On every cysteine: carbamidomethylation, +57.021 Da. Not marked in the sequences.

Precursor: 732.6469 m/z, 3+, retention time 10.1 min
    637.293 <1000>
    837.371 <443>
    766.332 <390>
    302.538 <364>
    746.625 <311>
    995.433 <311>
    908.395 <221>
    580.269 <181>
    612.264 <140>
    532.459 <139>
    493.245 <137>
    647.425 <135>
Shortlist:
1. TSGSSGDHVGGAGMSAAEGSGSSSR (confidence 90%)
Formula: C82H134N30O39S
Matched intensity: 71%
From protein: MSP (Major sperm protein) domain-containing protein (BN1205_009585, A0A125YLH0)
Ion assignments:
    637.293 <1000> y(7)
    837.371 <443> y(9)
    766.332 <390> y(8)
    302.538 <364> none
    746.625 <311> none
    995.433 <311> y(11)
    908.395 <221> y(10)
    580.269 <181> y(6)
    612.264 <140> none
    532.459 <139> none
    493.245 <137> y(5)
    647.425 <135> none

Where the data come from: The sample comes from Toxoplasma gondii RH. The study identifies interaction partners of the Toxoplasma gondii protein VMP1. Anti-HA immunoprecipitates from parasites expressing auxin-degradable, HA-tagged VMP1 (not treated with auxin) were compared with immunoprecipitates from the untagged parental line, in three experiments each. Conditions of this sample: strain: RH TIR1; material: tachyzoites grown in human foreskin fibroblasts; genotype: VMP1 auxin-inducible degron, HA-tagged; treatment: no auxin (IAA); time: 48 h post-infection; extract: anti-HA immunoprecipitate. enzyme=trypsin. Spectra were recorded on Q Exactive HF using HCD fragmentation.